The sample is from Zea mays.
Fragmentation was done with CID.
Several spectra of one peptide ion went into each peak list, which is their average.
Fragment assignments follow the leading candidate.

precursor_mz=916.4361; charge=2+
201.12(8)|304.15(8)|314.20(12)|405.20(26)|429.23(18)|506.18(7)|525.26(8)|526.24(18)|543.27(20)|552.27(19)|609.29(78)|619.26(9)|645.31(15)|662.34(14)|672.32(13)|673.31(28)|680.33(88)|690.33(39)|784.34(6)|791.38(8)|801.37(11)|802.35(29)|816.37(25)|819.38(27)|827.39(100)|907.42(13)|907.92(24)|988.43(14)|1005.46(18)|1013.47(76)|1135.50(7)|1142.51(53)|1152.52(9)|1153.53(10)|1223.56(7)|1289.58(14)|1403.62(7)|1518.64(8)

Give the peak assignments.
m/z 304.15: y2
m/z 405.20: y3
m/z 552.27: y4
m/z 609.29: y5
m/z 680.33: y6
m/z 827.39: y7
m/z 1013.47: y8
m/z 1142.51: y9
m/z 1289.58: y10
m/z 1403.62: y11
m/z 1518.64: y12
m/z 816.37: y13^2
m/z 201.12: b2
m/z 314.20: b3
m/z 429.23: b4
m/z 543.27: b5
m/z 690.33: b6
m/z 819.38: b7
m/z 1005.46: b8
m/z 1152.52: b9
m/z 1223.56: b10
m/z 525.26: b5-H2O
m/z 526.24: b5-NH3
m/z 672.32: b6-H2O
m/z 673.31: b6-NH3
m/z 801.37: b7-H2O
m/z 802.35: b7-NH3
m/z 988.43: b8-NH3
m/z 1135.50: b9-NH3
m/z 662.34: a6
m/z 791.38: a7
m/z 907.42: parent-H2O^2
m/z 907.92: parent-NH3^2
m/z 506.18: internal DNFE
m/z 1153.53: b9 isotope

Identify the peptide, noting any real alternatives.
SLLDNFEWFAGFTER
P(correct): 0.99
Alternatives: none

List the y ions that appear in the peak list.
y2, y3, y4, y5, y6, y7, y8, y9, y10, y11, y12 and y13.

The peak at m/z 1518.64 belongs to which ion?
That peak, m/z 1518.64, is y12: the last 12 residues (DNFEWFAGFTER), charge 1+.